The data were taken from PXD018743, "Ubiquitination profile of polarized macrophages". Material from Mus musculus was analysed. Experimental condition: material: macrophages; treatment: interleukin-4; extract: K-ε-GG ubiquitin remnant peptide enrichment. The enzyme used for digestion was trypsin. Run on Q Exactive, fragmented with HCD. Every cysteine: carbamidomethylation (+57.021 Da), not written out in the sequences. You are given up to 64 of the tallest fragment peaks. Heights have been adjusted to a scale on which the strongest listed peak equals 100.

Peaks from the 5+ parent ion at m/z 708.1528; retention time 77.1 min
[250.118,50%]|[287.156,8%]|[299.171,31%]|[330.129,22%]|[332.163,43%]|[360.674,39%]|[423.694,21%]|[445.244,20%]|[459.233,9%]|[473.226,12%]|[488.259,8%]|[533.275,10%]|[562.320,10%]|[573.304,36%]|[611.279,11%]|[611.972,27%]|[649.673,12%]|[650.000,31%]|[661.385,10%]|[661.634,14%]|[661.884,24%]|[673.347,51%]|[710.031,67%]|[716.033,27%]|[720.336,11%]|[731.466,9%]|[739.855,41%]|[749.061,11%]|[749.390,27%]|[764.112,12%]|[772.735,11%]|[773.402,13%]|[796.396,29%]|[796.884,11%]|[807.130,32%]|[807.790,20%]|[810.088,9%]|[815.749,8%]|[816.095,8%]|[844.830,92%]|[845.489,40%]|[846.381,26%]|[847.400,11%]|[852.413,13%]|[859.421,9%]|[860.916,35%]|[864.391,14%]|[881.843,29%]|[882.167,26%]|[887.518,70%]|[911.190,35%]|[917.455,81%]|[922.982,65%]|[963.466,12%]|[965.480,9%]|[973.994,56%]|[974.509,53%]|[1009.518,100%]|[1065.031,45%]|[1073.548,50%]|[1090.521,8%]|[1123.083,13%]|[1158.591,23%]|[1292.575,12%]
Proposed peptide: M(ox)ALIQM(ox)GSVEEAVQALIELHNHDLGENHHLR
Certainty: firm, 99%
Alternative assignments: none close
Calculated mass: 3535.7300 Da; Share of listed intensity explained: 52%; Bond coverage: 19 of 30; Protein: Polypyrimidine tract-binding protein 1 (Ptbp1, P17225); Protein's organism: Mus musculus; Order not shown by the fragments: M1-L3, G7-S8, H20-H22, L24-N27, H28-R31
Fragment annotation:
ion	m/z
int(AVQ)	299.171
int(EEA)	330.129
b3	332.163
b4	445.244
y8++	488.259
y4	562.320
b5	573.304
y15+++	611.972
y16+++	649.673
y17+++	673.347
y18+++	716.033
b6	720.336
y12++	739.855
y19+++	749.061
y19+++ M+1	749.390
y20+++	772.735
y13++	796.396
y21+++	815.749
b8-H2O	846.381
y14-NH3++	852.413
y14++	860.916
b8	864.391
y15++	917.455
b9	963.466
y16-NH3++	965.480
y16++	973.994
y17++	1009.518
y18-NH3++	1065.031
y18++	1073.548
y9	1090.521
y19++	1123.083
y20++	1158.591
b12	1292.575